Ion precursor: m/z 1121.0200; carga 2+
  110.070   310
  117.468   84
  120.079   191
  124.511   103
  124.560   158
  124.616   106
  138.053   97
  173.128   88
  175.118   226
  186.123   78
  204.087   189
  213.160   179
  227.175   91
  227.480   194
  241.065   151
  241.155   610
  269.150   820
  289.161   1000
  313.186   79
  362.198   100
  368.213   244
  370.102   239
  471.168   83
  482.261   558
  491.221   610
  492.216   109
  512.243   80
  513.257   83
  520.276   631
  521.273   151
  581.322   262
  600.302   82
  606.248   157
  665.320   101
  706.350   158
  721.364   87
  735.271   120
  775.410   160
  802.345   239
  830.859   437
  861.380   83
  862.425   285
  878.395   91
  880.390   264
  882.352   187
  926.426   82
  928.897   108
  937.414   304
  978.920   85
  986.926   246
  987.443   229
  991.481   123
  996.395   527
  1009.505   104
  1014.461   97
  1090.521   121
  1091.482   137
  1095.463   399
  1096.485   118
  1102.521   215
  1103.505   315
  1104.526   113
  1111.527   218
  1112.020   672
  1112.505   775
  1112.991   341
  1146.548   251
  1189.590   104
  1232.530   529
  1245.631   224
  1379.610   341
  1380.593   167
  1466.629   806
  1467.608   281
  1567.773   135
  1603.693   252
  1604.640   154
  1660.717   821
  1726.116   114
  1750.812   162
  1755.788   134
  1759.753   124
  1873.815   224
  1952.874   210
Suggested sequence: [Delta:H(2)C(2)]-EIVNVGHSFHVNFEDSDNR - fairly high
Mods: an acetaldehyde adduct on the N-terminus
Precursor error: +0.4 ppm
Bonds covered: 15 of 18
Precursor neutral mass: 2240.025 Da
Order not shown by the fragments: E1-I2, F13-E14, S16-D17
Peak annotations:
175.118	y1
289.161	y2
491.221	y4
606.248	y5
882.352	y7
996.395	y8
1095.463	y9
1232.530	y10
1379.610	y11
1466.629	y12
1603.693	y13
802.345	y13^2
1660.717	y14
830.859	y14^2
1759.753	y15
880.390	y15^2
1873.815	y16
937.414	y16^2
269.150	b2
368.213	b3
482.261	b4
581.322	b5
775.410	b7
862.425	b8
1009.505	b9
1146.548	b10
1245.631	b11
1750.812	b15
1952.874	b17
928.897	y16-17^2
991.481	b9-18
241.155	a2
1112.020	precursor-18^2
1112.505	precursor-17^2
213.160	int IV
313.186	int VNV
110.070	imm. H
120.079	imm. F

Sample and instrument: This one is from Bos taurus. The sample: strain: Holstein; material: rumen epithelium. The protein sample was treated with trypsin for digestion. The measurements used Q Exactive HF as the mass spectrometer and HCD for fragmentation.